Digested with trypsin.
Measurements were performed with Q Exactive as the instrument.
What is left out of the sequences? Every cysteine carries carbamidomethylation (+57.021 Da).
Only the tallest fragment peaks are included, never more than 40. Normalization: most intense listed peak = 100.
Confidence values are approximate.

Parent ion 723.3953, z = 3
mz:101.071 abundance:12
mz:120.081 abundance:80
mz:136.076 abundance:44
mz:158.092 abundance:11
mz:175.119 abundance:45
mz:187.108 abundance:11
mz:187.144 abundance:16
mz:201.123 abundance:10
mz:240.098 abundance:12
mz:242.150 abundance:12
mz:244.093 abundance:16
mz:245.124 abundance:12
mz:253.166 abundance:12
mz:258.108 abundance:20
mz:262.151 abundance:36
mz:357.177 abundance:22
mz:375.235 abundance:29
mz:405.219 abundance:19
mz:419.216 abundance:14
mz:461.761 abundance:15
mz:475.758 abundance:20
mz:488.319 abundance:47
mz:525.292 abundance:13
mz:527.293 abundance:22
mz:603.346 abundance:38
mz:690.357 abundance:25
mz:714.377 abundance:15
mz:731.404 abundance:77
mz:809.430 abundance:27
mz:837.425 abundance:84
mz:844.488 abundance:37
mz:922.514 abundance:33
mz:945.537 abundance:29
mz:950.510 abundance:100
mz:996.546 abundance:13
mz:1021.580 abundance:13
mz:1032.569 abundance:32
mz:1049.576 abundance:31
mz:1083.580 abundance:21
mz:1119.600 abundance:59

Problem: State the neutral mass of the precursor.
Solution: Using (m/z − 1.00728) × 3, the mass is 2167.164 Da.

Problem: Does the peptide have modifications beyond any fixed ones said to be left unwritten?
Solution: No.

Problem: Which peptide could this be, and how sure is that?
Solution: LRQEYFLVSSTIQDILSR
P(correct): 99%

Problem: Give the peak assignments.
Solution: 101.07 = Q immonium; 120.08 = F immonium; 136.08 = Y immonium; 158.09 = y(1)-NH3; 175.12 = y(1); 187.11 = int. VS; 201.12 = int. LS; 240.10 = int. QE-H2O; 242.15 = int. IQ; 244.09 = int. QD; 245.12 = y(2)-NH3; 253.17 = b(2)-NH3; 258.11 = int. QE; 262.15 = y(2); 357.18 = int. IQD; 375.24 = y(3); 419.22 = b(6)(2+); 475.76 = b(7)(2+); 488.32 = y(4); 525.29 = b(8)(2+); 527.29 = b(4); 603.35 = y(5); 690.36 = b(5); 714.38 = y(6)-NH3; 731.40 = y(6); 809.43 = a(6); 837.43 = b(6); 844.49 = y(7); 922.51 = a(7); 945.54 = y(8); 950.51 = b(7); 1021.58 = a(8); 1032.57 = y(9); 1049.58 = b(8); 1119.60 = y(10)

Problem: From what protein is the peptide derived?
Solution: Glycogen phosphorylase (glgP, P0AC86), residues 283 to 300.